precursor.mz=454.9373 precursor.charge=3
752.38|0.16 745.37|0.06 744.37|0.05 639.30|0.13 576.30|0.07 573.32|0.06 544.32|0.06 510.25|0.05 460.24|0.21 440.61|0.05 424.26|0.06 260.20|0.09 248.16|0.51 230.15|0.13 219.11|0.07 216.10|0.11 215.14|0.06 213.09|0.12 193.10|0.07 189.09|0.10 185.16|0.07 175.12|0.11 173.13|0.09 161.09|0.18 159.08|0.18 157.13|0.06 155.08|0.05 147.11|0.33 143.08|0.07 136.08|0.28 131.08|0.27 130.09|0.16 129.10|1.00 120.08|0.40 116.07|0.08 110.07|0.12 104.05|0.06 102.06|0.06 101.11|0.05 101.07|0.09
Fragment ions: a1 at 101.11 | y2-NH3^2 at 116.07 | imm F at 120.08 | y1-H2O at 129.10 | y1-NH3 at 130.09 | y1 at 147.11 | y2-H2O at 230.15 | y2 at 248.16 | y4 at 460.24 | y10^2 at 544.32 | y5 at 573.32
Putative peptide: KFALTTKIPDTK
Match confidence: high
Mods: none
Theoretical neutral mass: 1361.7919 Da
Matched intensity: 50%
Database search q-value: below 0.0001
From protein: Mitogen-activated protein kinase kinase kinase kinase 5 (MAP4K5, Q9Y4K4)
Protein positions: 609-620
Protein's organism: Homo sapiens
Neutral mass: 1361.790 Da

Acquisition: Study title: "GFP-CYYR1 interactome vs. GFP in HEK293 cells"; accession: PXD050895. Origin (species): Homo sapiens. GFP-Trap pull-down from transfected HEK293 lysates, on-bead trypsin/LysC digestion, C18 StageTip desalting; nanoLC (50 cm C18, 91 min gradient) on Q Exactive HF-X, data-dependent top-20 HCD, label-free quantification. Sample conditions: strain: HEK293; material: cell lysate; extract: GFP-Trap affinity pull-down. Proteins were proteolysed with trypsin. Tandem mass spectra were obtained on Q Exactive HF-X by means of HCD fragmentation.